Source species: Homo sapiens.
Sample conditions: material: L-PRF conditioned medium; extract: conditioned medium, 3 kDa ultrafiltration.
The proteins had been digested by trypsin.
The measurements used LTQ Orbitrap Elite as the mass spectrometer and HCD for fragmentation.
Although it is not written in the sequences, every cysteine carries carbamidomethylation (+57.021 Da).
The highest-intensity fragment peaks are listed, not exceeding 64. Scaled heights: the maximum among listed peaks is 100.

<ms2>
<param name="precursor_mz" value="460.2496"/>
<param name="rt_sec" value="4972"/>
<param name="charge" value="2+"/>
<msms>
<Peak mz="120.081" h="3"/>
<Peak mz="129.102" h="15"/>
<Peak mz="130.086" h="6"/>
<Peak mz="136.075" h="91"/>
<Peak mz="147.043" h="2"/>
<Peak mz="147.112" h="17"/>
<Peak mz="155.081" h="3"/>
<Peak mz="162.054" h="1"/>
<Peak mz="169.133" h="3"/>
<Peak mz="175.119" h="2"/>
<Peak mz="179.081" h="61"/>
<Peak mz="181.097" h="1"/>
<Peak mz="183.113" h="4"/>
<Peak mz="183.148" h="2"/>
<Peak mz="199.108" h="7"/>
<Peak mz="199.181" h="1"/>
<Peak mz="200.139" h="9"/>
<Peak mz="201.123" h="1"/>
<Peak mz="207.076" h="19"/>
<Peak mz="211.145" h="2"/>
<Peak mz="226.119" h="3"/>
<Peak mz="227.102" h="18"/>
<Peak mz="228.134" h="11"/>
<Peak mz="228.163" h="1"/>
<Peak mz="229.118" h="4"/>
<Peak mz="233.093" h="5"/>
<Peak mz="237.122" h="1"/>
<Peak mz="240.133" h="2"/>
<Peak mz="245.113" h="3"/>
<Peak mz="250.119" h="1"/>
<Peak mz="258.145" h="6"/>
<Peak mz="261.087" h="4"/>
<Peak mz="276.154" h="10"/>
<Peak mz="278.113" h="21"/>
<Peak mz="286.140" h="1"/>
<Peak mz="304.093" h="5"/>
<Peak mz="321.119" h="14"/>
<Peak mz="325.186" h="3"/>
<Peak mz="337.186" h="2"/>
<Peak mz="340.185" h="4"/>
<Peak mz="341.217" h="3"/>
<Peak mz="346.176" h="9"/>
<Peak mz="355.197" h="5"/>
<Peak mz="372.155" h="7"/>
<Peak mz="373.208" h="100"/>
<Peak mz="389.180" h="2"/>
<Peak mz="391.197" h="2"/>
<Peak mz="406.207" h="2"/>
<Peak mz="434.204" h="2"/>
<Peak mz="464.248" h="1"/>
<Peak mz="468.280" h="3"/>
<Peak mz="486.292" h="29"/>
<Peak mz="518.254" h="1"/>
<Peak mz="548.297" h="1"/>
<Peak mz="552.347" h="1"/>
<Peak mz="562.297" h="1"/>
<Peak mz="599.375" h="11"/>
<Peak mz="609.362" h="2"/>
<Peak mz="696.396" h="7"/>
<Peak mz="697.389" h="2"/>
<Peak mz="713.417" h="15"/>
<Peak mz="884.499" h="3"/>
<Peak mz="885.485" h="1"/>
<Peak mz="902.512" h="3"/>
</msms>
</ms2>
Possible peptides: {"(carb)-YNLLPEK": "about even, 45%", "(carb)-YNILPEK": "about even, 45%"}
I/L variants: identical fragment masses.
Precursor neutral mass: 918.485 Da
Peak assignments (best match): 129.102 y1-18 | 130.086 y1-17 | 136.075 imm(Y) | 147.112 y1 | 179.081 a1 | 183.148 internal-LP-28 | 199.108 internal-PE-28 | 200.139 internal-NL-28 | 207.076 b1 | 211.145 internal-LP | 227.102 internal-PE | 228.134 internal-NL | 258.145 y2-18 | 276.154 y2 | 304.093 b2-17 | 321.119 b2 | 340.185 internal-LPE | 341.217 internal-NLL | 355.197 y3-18 | 373.208 y3 | 406.207 a3 | 434.204 b3 | 468.280 y4-18 | 486.292 y4 | 599.375 y5 | 696.396 y6-17 | 713.417 y6